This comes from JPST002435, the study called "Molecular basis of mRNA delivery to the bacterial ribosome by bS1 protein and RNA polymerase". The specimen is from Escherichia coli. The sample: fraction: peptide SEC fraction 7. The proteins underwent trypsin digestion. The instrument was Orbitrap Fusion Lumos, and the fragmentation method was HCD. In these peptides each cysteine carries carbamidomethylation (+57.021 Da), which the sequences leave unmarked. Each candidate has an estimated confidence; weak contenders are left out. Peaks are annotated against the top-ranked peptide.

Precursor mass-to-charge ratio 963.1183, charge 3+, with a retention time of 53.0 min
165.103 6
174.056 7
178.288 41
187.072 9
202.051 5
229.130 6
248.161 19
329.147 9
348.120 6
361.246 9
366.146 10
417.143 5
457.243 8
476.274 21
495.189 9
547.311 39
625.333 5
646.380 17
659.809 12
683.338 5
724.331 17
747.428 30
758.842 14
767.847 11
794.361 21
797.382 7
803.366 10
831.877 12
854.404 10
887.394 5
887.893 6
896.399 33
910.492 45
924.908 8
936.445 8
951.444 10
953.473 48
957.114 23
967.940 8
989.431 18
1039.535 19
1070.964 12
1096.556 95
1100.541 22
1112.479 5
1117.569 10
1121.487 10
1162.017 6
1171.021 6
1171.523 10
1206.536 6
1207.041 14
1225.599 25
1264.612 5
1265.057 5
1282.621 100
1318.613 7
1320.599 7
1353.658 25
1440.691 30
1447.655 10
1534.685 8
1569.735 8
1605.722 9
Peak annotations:
m/z 248.161: y2 +TK
m/z 361.246: y3 +I
m/z 476.274: y4 +D
m/z 547.311: y5 +A
m/z 646.380: y6 +V
m/z 747.428: y7 +T
m/z 910.492: y8 +Y
m/z 1039.535: y9 +E
m/z 1096.556: y10 +G
m/z 1225.599: y11 +E
m/z 1282.621: y12 +G
m/z 1353.658: y13 +A
m/z 1440.691: y14 +S
m/z 1569.735: y15 +E
m/z 967.940: y17(2+) +FW[+31.9898]
m/z 329.147: b4
m/z 457.243: b5 +K
m/z 683.338: b7 +PE
m/z 797.382: b8 +N
m/z 854.404: b9 +G
m/z 953.473: b10 +V
m/z 1100.541: b11 +F
m/z 1318.613: b12 +W[+31.9898]
m/z 659.809: b12(2+)
m/z 1447.655: b13 +E
m/z 724.331: b13(2+)
m/z 1534.685: b14 +S
m/z 767.847: b14(2+)
m/z 1605.722: b15 +A
m/z 803.366: b15(2+)
m/z 831.877: b16(2+) +G
m/z 896.399: b17(2+) +E
m/z 924.908: b18(2+) +G
m/z 989.431: b19(2+) +E
m/z 1070.964: b20(2+) +Y
m/z 1121.487: b21(2+) +T
m/z 1171.021: b22(2+) +V
m/z 1206.536: b23(2+) +A
m/z 1320.599: b25(2+) +DI
m/z 1264.612: y12-H2O
m/z 1207.041: y22-H2O(2+)
m/z 936.445: b10-NH3
m/z 758.842: b14-H2O(2+)
m/z 794.361: b15-H2O(2+)
m/z 887.394: b17-H2O(2+)
m/z 887.893: b17-NH3(2+)
m/z 1112.479: b21-H2O(2+)
m/z 1162.017: b22-H2O(2+)
m/z 957.114: p-H2O(3+)
m/z 187.072: internal GE
m/z 348.120: internal W[+31.9898]E
m/z 366.146: internal FW[+31.9898]
m/z 495.189: internal FW[+31.9898]E
m/z 1171.523: b22(2+) isotope
ID: AAGEKPENGVFW[+31.9898]ESAGEGEYTVADITK (90%)
PTMs: dioxidation on W12 | Monoisotopic mass: 2886.3196 Da | Mass error: +4.7 ppm | Backbone bonds with an ion: 21 of 26 | Protein: Chaperone protein HtpG (htpG, P0A6Z5) | Position in protein: 143-169 | Organism: Escherichia coli | Precursor neutral mass: 2886.333 Da | Order not shown by the fragments: A1-E4, P6-E7, T26-K27